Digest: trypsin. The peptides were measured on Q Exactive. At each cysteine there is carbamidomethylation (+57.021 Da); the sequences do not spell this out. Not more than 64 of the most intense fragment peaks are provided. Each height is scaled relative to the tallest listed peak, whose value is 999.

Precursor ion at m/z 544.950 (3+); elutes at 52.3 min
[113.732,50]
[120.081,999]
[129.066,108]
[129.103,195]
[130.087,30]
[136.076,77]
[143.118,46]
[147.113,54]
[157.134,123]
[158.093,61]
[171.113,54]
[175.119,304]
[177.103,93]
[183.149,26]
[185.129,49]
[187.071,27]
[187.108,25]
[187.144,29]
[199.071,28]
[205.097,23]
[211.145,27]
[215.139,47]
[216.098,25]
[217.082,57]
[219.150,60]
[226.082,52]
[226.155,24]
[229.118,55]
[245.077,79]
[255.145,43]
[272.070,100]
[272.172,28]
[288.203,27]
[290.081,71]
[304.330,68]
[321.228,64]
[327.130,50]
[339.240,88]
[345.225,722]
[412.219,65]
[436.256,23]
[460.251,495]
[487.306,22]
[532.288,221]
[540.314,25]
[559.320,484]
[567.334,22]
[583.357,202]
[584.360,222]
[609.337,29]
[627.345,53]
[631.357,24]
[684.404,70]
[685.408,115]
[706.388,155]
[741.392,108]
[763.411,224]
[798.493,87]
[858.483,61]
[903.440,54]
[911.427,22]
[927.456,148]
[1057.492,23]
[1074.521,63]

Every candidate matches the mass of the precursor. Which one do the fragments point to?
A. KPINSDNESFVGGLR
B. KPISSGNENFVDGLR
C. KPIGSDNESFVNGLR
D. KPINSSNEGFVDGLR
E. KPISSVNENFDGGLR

Option: D; peptide: KPINSSNEGFVDGLR. A count of matched b and y ions gives 6 for A, 10 for B, 5 for C, 14 for D and 5 for E.

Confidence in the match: 0.99
Annotated peaks:
120.081	immonium F
143.118	int GL-CO
158.093	y1-NH3
171.113	int GL
175.119	y1
177.103	int GF-CO
183.149	int PI-CO
187.071	int EG
205.097	int GF
211.145	int PI
226.155	b2
288.203	y2
321.228	b3-H2O
339.240	b3
345.225	y3
412.219	int PINS
436.256	b4-NH3
460.251	y4
540.314	b5
559.320	y5
609.337	b6-H2O
627.345	b6
706.388	y6
741.392	b7
763.411	y7
927.456	b9
1057.492	b10-NH3
1074.521	b10